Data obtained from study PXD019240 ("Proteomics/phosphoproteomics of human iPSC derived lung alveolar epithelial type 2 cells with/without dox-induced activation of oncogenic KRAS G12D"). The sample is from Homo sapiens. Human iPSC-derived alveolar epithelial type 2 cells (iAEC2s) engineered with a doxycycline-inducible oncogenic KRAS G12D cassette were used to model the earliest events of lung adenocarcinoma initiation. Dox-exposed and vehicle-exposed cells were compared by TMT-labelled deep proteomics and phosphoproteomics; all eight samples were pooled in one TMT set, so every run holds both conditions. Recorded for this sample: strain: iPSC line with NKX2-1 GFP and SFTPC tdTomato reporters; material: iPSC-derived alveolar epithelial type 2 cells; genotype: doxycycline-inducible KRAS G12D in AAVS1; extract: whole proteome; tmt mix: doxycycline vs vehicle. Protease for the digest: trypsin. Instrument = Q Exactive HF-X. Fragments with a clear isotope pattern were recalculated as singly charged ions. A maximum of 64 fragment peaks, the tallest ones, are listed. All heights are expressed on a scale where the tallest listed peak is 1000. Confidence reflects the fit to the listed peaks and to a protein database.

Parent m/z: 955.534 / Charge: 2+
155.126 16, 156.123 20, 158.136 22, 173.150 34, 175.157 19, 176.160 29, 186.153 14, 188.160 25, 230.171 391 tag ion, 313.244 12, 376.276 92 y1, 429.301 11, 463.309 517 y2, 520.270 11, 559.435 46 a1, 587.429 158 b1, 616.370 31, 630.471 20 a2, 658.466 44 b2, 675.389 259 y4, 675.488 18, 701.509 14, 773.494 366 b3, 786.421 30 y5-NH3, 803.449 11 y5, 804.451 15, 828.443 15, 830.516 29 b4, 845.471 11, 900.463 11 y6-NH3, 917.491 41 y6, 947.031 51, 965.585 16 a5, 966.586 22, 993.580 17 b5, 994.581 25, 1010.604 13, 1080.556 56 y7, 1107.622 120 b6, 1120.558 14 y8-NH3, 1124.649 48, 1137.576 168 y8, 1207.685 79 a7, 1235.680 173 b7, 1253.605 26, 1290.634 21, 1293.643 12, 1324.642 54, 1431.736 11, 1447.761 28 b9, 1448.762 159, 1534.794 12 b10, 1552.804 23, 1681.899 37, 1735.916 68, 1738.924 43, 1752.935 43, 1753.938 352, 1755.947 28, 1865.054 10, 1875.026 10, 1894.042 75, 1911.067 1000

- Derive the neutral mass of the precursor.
  1909.053 Da, the result of (m/z minus 1.00728) times 2.

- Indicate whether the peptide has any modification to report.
  Yes: a TMT 6/10/11-plex tag on the N-terminus, a TMT 6/10/11-plex tag on K1 and a TMT 6/10/11-plex tag on K11.

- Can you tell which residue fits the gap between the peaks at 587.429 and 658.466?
  The step is 71.037; alanine (A) has residue mass 71.037 and matches it.

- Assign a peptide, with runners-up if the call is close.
  [+229.1629]-K[+229.1629]ADGYNQPDSK[+229.1629] (near certain)

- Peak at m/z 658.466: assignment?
  m/z 658.466 is labelled b2, which refers to the first 2 residues (KA), charge 1+.